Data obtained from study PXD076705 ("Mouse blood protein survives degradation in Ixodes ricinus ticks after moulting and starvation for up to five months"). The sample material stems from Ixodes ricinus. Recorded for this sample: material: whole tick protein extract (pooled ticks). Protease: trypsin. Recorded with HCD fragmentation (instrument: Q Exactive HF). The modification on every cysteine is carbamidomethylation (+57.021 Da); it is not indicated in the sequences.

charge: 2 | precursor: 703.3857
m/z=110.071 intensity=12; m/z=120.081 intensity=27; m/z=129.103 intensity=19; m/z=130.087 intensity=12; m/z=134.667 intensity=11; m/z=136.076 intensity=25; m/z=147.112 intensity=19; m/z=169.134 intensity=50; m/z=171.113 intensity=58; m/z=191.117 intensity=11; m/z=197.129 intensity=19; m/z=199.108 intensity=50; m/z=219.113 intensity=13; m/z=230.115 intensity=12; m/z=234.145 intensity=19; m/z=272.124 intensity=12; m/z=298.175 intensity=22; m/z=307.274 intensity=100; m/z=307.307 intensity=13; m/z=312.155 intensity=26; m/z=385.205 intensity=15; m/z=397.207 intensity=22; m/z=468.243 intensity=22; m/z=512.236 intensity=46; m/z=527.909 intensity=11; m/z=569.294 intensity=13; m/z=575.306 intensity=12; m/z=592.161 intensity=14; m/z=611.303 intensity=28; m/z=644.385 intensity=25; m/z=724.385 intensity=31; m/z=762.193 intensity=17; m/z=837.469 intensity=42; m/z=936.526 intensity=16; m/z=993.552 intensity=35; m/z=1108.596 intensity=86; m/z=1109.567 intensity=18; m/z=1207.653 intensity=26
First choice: TPVDGVLLVDYSK (secure)
Mods: none; Elemental formula: C64H104N14O21; Theoretical neutral mass: 1404.7500 Da; Explained intensity: 71%; Backbone bonds with an ion: 11 of 12; Measured neutral mass: 1404.757 Da
Peaks accounted for:
y10+	1108.596
a2+	171.113
b2+	199.108
int PV-CO	169.134
y4+	512.236
y7+	837.469
y9+	993.552
y6+	724.385
y5+	611.303
y11+	1207.653
int PVD	312.155
imm. Y	136.076
b3+	298.175
y3+	397.207
int PVDGV	468.243
y2+	234.145
y1+	147.112
y1-H2O+	129.103
int PV	197.129
y8+	936.526
int DGVL	385.205
b6+	569.294
int VDG	272.124
y1-NH3+	130.087